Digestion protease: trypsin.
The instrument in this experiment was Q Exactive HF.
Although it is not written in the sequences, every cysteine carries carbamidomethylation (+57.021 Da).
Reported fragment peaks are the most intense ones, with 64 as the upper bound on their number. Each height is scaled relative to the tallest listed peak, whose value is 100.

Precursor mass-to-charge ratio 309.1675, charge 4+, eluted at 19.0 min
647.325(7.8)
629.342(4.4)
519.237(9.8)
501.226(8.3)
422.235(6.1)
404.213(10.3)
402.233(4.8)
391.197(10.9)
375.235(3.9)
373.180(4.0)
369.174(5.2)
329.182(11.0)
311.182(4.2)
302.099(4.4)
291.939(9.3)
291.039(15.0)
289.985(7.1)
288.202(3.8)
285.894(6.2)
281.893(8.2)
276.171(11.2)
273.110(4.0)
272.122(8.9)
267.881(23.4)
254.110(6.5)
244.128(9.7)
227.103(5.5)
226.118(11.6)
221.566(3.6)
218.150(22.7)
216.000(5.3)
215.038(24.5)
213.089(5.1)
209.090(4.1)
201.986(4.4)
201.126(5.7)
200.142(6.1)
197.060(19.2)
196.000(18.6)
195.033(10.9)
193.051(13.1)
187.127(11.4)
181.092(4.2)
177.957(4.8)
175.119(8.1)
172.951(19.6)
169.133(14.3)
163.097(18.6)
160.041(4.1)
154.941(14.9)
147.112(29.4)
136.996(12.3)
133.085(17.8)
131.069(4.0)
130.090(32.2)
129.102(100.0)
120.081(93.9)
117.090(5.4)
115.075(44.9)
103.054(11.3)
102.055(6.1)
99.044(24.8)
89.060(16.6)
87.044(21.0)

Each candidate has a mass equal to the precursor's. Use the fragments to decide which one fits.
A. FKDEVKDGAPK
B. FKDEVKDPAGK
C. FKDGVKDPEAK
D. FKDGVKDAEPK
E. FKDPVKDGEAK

FKDPVKDGEAK, labeled E.

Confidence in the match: near certain
Fragment ions: y1 147.112, y2 218.150, y4 404.213, y5 519.237, y6 647.325, y8^2 422.235, b2 276.171, b3 391.197, y1-H2O 129.102, y2-NH3 201.126, y3-H2O 329.182, y5-H2O 501.226, b3-H2O 373.180, int(DGE) 302.099, imm E 102.055, imm F 120.081